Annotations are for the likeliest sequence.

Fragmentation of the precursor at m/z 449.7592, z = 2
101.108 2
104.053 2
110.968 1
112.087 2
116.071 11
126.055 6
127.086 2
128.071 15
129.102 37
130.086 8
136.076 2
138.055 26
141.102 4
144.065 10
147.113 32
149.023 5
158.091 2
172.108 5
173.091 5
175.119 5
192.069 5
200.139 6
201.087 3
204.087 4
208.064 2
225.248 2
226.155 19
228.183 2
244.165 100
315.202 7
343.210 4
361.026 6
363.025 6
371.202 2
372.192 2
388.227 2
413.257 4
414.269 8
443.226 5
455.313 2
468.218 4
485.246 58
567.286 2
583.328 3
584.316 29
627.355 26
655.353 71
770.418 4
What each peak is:
* 101.108 = Imm-K
* 112.087 = Imm-R-NH3
* 129.102 = y1-H2O
* 130.086 = y1-NH3
* 147.113 = y1
* 226.155 = y2-H2O
* 228.183 = a2
* 244.165 = y2
* 315.202 = y3
* 414.269 = y4
* 468.218 = b4-NH3
* 485.246 = b4
* 567.286 = b5-NH3
* 584.316 = b5
* 627.355 = a6
* 655.353 = b6
Best match: RVNDVAPK
Assignment confidence: very strong
Also possible: none close
Mods: none; Chemical formula: C38H67N13O12; Calculated mass: 897.5032 Da; Bonds covered: 4 of 7; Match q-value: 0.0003; Source protein: Oligosaccharides import ATP-binding protein MsmX (msmX, P94360); Residues: 67-74; Species: Bacillus subtilis; Observed mass: 897.504 Da

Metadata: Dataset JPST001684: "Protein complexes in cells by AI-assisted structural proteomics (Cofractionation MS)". Sample organism: Bacillus subtilis subsp. subtilis str. 168. Sample details: strain: 168. Cleaved with trypsin. Spectra were acquired on Q Exactive.